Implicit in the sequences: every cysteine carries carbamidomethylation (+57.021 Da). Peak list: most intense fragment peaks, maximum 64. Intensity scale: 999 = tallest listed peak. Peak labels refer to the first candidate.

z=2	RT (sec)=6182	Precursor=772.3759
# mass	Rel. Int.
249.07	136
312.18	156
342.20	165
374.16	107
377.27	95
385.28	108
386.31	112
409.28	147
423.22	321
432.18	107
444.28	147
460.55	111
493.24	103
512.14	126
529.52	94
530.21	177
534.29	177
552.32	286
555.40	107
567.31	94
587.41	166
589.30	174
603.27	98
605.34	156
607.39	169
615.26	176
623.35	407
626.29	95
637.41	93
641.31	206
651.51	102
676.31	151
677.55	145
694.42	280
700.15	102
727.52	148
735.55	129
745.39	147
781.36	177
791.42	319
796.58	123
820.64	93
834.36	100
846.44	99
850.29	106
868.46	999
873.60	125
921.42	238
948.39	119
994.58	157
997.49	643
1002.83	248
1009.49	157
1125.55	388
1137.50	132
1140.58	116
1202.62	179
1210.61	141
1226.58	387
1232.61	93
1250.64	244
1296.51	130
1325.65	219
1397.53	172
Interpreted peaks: 423.22: y3, 552.32: y4, 623.35: y5, 694.42: y6, 781.36: y7, 868.46: y8, 997.49: y9, 1125.55: y10, 1226.58: y11, 1325.65: y12, 676.31: b6, 921.42: b9, 1250.64: b12, 1397.53: b13, 534.29: y4-H2O, 605.34: y5-H2O, 530.21: b5-NH3, 745.39: b7-H2O, 1232.61: b12-H2O
Best match: FAVTQESSAAEEFK [very strong]
PTMs: none | Error: +11.0 ppm | Share of listed intensity explained: 48% | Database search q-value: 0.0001 | Taxon: Leishmania donovani | Stretches of unproven order: F1-A2

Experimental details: The biological material was derived from Leishmania donovani. The sample: strain: HU3; material: promastigote cells; time: mid-logarithmic growth phase; medium: RPMI with 10% fetal bovine serum and hemin. Proteolysis: trypsin. Mass spectrometer: LTQ Orbitrap Velos. Fragments were measured at unit resolution, so match them within 0.5 m/z.